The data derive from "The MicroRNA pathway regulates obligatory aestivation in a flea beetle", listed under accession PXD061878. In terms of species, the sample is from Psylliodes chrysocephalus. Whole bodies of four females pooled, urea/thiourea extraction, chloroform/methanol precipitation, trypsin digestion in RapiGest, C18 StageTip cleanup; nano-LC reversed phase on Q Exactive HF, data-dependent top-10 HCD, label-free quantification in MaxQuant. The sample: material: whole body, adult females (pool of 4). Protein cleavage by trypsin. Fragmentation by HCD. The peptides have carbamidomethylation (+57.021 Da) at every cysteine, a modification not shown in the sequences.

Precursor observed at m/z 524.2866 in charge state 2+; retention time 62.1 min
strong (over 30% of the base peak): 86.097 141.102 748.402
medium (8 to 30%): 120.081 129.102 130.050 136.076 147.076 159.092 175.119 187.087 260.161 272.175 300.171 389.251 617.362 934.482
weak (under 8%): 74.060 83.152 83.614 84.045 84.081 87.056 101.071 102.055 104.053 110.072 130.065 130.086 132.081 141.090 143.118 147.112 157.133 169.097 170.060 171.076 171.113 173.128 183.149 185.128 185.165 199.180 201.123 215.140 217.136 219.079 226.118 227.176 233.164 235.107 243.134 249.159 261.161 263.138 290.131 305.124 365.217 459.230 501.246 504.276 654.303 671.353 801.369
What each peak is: y1 (175.119), y3 (389.251), y4 (504.276), y5 (617.362), y6 (748.402), y7 (934.482), b2 (300.171), y7-NH3^2 (459.230), a2 (272.175), internal TL (215.140), imm(T) (74.060), imm(L/I) (86.097), imm(M) (104.053), imm(W) (159.092)
Top hit: IWMLDTLR, probability 0.99
Chemical formula: C48H78N12O12S
Precursor mass error: +0.3 ppm
Matched intensity: 52%
Cleavages seen: 6 of 7
Source protein: Spectrin beta chain (PSYICH_LOCUS1264, A0A9P0CIG6)
Peptide ends: one end was not made by the enzyme
Order not fixed by the main ion series: T6-L7